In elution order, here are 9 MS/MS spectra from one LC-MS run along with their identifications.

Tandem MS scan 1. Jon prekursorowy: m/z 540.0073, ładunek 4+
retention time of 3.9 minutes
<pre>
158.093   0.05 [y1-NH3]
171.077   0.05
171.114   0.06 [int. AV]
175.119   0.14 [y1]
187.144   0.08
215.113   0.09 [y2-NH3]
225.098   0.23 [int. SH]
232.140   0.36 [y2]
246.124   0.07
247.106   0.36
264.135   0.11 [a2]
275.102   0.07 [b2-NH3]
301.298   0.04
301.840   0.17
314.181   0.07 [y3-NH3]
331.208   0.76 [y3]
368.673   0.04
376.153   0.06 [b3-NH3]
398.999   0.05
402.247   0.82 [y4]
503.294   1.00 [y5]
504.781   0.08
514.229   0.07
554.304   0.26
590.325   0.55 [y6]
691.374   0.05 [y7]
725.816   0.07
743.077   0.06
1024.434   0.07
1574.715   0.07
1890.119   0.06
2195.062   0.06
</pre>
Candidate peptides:
  QYTLSHSHSHSSNTSTAVGR 0.90
Matched intensity: 73% | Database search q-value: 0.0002 | Protein match: Aquaporin (SMACR_08513, A0A8S8ZNA3) | Species: Sordaria macrospora | Observed mass: 2156.000 Da

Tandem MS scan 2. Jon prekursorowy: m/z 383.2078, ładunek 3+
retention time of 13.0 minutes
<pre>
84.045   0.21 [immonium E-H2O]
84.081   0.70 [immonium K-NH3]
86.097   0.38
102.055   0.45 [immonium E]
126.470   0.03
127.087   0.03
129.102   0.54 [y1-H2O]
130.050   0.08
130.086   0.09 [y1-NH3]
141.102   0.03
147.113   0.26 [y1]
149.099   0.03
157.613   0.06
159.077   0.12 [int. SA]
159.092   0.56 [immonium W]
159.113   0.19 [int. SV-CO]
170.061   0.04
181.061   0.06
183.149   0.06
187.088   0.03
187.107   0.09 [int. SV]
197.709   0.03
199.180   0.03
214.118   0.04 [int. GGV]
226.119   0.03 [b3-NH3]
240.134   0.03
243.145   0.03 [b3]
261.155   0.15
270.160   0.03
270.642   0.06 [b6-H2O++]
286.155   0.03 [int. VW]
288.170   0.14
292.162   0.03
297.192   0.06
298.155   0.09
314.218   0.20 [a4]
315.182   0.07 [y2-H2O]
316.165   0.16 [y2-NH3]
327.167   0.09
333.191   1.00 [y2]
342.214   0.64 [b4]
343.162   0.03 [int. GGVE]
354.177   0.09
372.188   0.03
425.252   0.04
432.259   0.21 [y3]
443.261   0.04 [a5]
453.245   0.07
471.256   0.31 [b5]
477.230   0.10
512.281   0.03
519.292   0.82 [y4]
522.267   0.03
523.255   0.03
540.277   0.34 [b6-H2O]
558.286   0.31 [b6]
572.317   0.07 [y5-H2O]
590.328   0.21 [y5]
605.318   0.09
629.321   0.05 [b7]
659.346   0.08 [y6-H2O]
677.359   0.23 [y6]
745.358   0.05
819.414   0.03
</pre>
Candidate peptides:
  KGGVESASVWK 0.99
Matched intensity: 80% | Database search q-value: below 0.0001 | Protein match: CMP/dCMP-type deaminase domain-containing protein (SMACR_00718, A0A8S9A6B5) | Species: Sordaria macrospora | Observed mass: 1146.602 Da

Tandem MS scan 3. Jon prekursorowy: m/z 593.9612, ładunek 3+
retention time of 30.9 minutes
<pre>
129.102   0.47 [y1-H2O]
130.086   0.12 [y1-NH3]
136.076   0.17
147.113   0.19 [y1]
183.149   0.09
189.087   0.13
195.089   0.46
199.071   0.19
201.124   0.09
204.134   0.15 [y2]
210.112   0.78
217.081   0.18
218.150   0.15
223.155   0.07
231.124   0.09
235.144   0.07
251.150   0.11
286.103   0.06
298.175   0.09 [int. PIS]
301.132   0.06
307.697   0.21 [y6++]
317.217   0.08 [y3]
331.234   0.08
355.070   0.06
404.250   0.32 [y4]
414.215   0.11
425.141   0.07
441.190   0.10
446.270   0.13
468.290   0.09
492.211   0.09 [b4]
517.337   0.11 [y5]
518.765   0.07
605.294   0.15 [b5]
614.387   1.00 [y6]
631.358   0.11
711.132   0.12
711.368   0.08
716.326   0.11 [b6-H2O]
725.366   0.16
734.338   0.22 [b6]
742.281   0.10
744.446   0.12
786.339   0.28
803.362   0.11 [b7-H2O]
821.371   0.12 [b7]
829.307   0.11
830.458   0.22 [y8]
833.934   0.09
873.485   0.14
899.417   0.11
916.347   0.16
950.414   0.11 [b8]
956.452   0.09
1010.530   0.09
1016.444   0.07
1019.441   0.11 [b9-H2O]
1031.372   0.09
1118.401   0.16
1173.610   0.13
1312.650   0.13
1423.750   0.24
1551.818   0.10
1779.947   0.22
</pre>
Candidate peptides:
  KSM[Oxidation]ELESESEPISLGK 0.99
Matched intensity: 39% | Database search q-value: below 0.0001 | Protein match: Peptidyl-prolyl cis-trans isomerase (SMACR_08818, A0A8S8ZGL9) | Species: Sordaria macrospora | Observed mass: 1778.862 Da
Another precursor seems to contribute: IDKHLYHELYHLAK (3+), giving 218.150 [y2], 331.234 [y3], 468.290 [y4], 631.358 [y5], 873.485 [y7], 1173.610 [y9], 1423.750 [y11]

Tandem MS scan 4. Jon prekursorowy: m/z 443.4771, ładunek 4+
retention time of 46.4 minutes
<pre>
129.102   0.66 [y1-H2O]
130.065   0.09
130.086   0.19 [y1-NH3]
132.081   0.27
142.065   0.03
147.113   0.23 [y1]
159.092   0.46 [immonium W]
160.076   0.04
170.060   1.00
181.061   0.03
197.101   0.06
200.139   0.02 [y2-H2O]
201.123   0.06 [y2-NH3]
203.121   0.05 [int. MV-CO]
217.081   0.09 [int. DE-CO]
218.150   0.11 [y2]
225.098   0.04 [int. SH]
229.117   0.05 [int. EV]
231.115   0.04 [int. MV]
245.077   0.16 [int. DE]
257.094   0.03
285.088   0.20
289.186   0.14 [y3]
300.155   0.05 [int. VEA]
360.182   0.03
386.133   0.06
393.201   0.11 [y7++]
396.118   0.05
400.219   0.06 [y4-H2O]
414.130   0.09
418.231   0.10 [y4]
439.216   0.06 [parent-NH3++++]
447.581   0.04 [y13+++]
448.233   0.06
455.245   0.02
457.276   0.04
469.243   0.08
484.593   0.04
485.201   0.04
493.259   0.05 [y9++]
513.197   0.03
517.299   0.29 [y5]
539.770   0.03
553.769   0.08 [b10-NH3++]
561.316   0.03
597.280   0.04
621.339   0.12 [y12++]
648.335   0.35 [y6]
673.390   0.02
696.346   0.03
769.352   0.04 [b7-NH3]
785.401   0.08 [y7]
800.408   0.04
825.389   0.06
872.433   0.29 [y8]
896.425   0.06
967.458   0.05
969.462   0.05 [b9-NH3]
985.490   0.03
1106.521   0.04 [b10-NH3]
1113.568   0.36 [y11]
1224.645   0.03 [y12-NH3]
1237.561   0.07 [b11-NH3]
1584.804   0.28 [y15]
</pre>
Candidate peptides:
  WDEVKGALSHMVEAAK 0.99
Matched intensity: 65% | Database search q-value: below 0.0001 | Protein match: 5-methyltetrahydropteroyltriglutamate--homocysteine S-methyltransferase (SMACR_05345, A0A8S8ZWH3) | Species: Sordaria macrospora | Observed mass: 1769.879 Da

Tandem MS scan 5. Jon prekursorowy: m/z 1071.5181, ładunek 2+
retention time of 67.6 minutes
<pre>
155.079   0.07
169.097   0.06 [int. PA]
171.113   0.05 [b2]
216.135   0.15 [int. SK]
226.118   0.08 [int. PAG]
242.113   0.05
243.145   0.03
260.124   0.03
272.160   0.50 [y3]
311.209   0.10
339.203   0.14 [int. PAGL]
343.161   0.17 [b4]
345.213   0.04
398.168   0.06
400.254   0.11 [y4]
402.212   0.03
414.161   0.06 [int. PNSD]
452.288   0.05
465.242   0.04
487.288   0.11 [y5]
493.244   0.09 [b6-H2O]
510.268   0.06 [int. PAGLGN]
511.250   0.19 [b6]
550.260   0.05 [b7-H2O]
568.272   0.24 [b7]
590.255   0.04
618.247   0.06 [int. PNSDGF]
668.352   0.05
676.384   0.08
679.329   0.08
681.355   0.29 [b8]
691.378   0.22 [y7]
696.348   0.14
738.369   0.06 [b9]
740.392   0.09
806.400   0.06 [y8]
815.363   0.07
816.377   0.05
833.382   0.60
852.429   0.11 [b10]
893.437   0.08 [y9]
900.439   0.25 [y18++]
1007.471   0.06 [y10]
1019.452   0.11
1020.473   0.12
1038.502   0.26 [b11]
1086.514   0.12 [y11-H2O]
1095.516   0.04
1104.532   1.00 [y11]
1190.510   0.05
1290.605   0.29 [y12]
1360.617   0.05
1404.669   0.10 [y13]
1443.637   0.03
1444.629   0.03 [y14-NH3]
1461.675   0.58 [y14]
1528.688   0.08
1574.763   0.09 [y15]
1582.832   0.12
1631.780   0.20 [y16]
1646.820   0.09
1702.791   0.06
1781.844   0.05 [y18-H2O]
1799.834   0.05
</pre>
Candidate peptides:
  IGGDPAGLGNWPNSDGFSKPGV 0.99
Matched intensity: 71% | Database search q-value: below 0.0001 | Protein match: WSC domain-containing protein (SMACR_04850, A0A8S8ZXU5) | Species: Sordaria macrospora | Observed mass: 2141.022 Da

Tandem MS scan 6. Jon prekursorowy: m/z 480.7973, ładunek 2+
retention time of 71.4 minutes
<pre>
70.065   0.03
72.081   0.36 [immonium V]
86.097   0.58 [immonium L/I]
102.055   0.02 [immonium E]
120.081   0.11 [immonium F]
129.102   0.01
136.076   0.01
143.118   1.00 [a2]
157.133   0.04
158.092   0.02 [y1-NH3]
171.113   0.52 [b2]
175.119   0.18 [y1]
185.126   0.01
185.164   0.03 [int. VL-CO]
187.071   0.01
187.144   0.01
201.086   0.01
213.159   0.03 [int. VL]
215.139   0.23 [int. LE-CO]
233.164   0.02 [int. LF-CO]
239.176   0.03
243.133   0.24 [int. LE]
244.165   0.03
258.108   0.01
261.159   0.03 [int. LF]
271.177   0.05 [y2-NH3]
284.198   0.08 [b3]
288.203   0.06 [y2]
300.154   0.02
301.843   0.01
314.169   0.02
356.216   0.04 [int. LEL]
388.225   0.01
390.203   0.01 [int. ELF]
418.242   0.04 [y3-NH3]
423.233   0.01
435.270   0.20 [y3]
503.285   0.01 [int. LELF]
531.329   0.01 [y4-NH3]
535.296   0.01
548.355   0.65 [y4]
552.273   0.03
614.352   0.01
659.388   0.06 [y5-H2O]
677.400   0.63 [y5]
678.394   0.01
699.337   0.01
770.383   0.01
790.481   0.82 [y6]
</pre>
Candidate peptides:
  AVLELFLR 0.99
Matched intensity: 94% | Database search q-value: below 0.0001 | Protein match: Inositol polyphosphate-related phosphatase domain-containing protein (SMACR_02726, A0A8S8ZZU0) | Species: Sordaria macrospora | Observed mass: 959.580 Da
Another precursor seems to contribute: AIDAAEVAFETFR (3+), giving 185.126 [b2], 300.154 [b3], 423.233 [y3], 552.273 [y4], 770.383 [y6]

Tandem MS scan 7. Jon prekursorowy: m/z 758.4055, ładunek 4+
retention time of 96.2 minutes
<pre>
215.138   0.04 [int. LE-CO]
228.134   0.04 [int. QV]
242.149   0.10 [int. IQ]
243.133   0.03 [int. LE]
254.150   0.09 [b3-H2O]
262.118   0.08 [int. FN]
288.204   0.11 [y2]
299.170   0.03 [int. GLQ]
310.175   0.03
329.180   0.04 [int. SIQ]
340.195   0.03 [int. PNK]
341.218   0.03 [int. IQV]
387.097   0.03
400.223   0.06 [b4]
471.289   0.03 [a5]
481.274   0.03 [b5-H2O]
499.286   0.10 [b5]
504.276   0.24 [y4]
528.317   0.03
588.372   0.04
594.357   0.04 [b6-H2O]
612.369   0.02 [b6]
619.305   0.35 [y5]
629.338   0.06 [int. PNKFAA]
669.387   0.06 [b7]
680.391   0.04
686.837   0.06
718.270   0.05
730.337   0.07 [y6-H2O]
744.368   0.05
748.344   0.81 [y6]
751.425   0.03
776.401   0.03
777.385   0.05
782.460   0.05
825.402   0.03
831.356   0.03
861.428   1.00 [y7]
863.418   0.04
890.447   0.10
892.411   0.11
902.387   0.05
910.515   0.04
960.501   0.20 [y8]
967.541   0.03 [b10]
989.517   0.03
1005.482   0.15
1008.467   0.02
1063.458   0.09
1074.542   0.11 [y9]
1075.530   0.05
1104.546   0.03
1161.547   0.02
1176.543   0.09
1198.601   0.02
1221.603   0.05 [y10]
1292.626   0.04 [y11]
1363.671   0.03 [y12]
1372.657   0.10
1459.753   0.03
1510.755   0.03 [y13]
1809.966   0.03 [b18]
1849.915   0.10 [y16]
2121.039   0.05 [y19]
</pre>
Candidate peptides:
  ASIQVLGLQGVDPNKFAAFNVLEDSELR 0.99
Matched intensity: 73% | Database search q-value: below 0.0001 | Protein match: Monothiol glutaredoxin-5, mitochondrial (SMACR_04488, A0A8S9A1R8) | Species: Sordaria macrospora | Observed mass: 3029.593 Da

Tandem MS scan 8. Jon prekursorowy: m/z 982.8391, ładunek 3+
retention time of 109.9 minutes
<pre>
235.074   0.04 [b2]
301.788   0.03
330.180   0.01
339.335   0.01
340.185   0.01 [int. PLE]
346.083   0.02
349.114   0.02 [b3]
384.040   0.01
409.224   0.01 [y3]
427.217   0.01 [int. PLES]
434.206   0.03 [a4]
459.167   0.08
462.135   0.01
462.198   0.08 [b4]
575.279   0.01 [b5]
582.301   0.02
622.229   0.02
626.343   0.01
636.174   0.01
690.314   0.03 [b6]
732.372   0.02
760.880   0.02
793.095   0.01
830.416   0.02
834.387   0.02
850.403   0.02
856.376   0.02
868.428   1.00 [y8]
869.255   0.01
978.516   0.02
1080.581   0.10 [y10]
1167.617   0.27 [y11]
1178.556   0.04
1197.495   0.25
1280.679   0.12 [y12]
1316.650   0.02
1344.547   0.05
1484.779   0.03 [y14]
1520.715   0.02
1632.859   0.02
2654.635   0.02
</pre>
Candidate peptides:
  M[Oxidation]SNILDKPLESAFGFISVLPGAFSAYR 0.90
Matched intensity: 69% | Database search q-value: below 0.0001 | Protein match: Chitin synthase (SMACR_07828, A0A8S8ZTH5) | Species: Sordaria macrospora | Observed mass: 2945.495 Da

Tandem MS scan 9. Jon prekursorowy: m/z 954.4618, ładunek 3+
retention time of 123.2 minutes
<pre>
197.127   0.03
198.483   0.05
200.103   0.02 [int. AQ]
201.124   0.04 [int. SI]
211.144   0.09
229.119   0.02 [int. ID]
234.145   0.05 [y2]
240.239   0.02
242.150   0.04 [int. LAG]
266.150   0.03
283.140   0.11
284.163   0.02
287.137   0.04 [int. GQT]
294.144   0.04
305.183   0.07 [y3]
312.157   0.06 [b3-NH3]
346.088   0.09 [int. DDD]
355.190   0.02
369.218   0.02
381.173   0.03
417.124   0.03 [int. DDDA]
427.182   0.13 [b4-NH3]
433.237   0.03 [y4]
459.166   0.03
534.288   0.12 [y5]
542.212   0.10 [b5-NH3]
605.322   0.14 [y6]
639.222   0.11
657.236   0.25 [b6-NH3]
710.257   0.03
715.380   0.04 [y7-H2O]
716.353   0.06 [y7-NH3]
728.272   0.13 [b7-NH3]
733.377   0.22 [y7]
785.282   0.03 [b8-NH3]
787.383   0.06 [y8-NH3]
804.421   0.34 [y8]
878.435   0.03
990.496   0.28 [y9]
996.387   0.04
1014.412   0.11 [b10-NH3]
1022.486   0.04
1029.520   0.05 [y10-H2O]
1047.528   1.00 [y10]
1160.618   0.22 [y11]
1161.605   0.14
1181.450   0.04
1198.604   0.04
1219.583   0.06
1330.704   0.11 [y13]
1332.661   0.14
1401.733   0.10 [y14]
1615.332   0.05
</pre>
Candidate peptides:
  QSIDDDAGQTGQMLAGLLGWAQATQASK 0.90
Matched intensity: 76% | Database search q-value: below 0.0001 | Protein match: Probable electron transfer flavoprotein subunit beta (SMACR_04787, A0A8S9A5B2) | Species: Sordaria macrospora | Observed mass: 2860.364 Da

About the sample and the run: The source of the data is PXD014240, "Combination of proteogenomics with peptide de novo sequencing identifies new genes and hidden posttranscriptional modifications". The origin of the sample is Sordaria macrospora. Sample details: strain: R19027 (wild type); genotype: wild type; genome: PRJNA391581; material: mycelium; time: 7 days; medium: BMM liquid medium; method: trypsin digestion, pH 8. Digestion: trypsin.